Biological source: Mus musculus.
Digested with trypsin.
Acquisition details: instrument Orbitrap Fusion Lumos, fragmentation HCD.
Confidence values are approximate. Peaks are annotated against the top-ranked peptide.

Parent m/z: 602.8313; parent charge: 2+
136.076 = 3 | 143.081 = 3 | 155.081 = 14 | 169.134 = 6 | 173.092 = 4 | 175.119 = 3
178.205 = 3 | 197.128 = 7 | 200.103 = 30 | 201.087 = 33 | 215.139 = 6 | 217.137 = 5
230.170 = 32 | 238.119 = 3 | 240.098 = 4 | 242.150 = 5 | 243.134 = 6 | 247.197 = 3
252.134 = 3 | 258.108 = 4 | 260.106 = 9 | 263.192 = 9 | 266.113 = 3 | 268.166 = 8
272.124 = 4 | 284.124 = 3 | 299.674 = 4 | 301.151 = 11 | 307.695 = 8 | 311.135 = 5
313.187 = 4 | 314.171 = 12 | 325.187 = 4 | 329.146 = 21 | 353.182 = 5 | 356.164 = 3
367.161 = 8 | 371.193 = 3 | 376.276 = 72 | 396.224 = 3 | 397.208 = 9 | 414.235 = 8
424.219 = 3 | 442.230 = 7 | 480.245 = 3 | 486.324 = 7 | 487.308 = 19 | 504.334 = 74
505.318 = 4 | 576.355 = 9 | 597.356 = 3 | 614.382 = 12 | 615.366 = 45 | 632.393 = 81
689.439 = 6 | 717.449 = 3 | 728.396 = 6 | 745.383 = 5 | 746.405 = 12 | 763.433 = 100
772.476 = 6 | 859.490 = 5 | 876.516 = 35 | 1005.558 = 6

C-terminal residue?
Lysine (K)

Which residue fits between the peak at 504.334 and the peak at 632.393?
They sit 128.059 apart, and that matches glutamine (Q) (residue mass 128.059).

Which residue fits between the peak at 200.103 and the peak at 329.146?
The distance between the peaks is 129.043, which fits the residue mass of glutamate (E), 129.043.

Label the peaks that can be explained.
376.276 is y1 | 504.334 is y2 | 632.393 is y3 | 763.433 is y4 | 876.516 is y5 | 1005.558 is y6 | 200.103 is b3 | 329.146 is b4 | 442.230 is b5 | 486.324 is y2-H2O | 487.308 is y2-NH3 | 614.382 is y3-H2O | 615.366 is y3-NH3 | 746.405 is y4-NH3 | 859.490 is y5-NH3 | 311.135 is b4-H2O | 424.219 is b5-H2O | 301.151 is a4 | 414.235 is a5 | 143.081 is int AA | 173.092 is int AE-CO | 201.087 is int AE | 215.139 is int EL-CO | 243.134 is int EL | 260.106 is int MQ | 272.124 is int AAE | 314.171 is int AEL | 230.170 is cleaved tag

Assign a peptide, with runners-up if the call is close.
  GAAELMQQK[+229.1629] | 99%